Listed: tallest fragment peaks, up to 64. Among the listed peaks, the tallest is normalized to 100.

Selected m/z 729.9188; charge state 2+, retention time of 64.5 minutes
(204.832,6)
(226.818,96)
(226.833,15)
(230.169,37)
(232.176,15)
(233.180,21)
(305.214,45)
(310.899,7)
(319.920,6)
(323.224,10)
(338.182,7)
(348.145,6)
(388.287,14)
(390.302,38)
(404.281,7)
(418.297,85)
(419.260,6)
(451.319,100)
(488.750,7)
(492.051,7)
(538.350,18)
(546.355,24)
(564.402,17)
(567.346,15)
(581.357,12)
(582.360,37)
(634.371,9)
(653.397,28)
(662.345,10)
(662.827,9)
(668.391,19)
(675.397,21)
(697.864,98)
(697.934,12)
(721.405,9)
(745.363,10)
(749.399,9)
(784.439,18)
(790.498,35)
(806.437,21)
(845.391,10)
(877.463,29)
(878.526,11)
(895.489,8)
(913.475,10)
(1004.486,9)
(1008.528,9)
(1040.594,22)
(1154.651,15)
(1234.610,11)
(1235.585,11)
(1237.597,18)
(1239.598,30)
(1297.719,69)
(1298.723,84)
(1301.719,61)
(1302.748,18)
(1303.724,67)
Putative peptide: (+304.21)-LQEMAMK(+304.21), very high, 99%
Calculated monoisotopic mass: 1457.8231 Da
Protein: Peptidyl-prolyl cis-trans isomerase (fkpA, Q6MK44)
Order taken from the database: none
Fragment ions: intact tag = 305.214, a1 = 390.302, b1 = 418.297, y1 = 451.319, b2 = 546.355, y2 = 582.360, y3 = 653.397, b3 = 675.397, precursor-NH3²⁺ = 721.405, y4 = 784.439, b4 = 806.437, b5 = 877.463, y5 = 913.475, b6 = 1008.528

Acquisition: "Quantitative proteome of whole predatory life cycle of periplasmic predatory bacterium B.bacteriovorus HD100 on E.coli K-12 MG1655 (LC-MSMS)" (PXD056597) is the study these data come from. The sample was sourced from Bdellovibrio bacteriovorus HD100. The sample: strain: HD100 and K-12 MG1655; material: cell pellet; genotype: wild type; medium: Ca/HEPES buffer. Proteins were proteolysed with trypsin. Spectrometer: Orbitrap Fusion Lumos.